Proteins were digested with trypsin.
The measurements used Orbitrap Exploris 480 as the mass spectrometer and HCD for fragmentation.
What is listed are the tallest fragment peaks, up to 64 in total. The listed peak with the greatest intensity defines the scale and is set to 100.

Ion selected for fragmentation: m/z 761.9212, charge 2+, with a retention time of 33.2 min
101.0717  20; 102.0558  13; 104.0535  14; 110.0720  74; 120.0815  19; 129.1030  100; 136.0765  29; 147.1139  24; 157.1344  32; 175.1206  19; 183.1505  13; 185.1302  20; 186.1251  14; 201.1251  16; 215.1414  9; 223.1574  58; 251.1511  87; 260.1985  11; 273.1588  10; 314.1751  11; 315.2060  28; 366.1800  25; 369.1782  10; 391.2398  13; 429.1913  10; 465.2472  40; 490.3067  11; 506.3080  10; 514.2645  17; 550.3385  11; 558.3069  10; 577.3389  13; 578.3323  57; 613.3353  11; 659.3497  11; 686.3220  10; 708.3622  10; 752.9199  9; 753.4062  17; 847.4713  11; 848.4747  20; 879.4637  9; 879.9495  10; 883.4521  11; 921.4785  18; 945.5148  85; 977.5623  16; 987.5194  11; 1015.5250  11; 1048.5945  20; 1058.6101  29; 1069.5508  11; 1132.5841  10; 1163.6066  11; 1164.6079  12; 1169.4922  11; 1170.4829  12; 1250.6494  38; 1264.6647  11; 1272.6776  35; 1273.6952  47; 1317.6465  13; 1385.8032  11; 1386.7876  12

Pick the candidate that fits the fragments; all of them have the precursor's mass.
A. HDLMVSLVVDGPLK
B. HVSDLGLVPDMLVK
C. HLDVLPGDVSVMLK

C, i.e. HLDVLPGDVSVMLK.

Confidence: 99%
Annotated peaks: 104.05 is imm M, 110.07 is imm H, 129.10 is y1-H2O, 147.11 is y1, 223.16 is a2, 251.15 is b2, 260.20 is y2, 366.18 is b3, 369.18 is PGDV internal, 391.24 is y3, 465.25 is b4, 490.31 is y4, 550.34 is a5, 577.34 is y5, 578.33 is b5, 752.92 is parent-H2O²⁺, 753.41 is parent-NH3²⁺, 945.51 is y9, 1015.53 is b10-H2O, 1058.61 is y10, 1272.68 is y12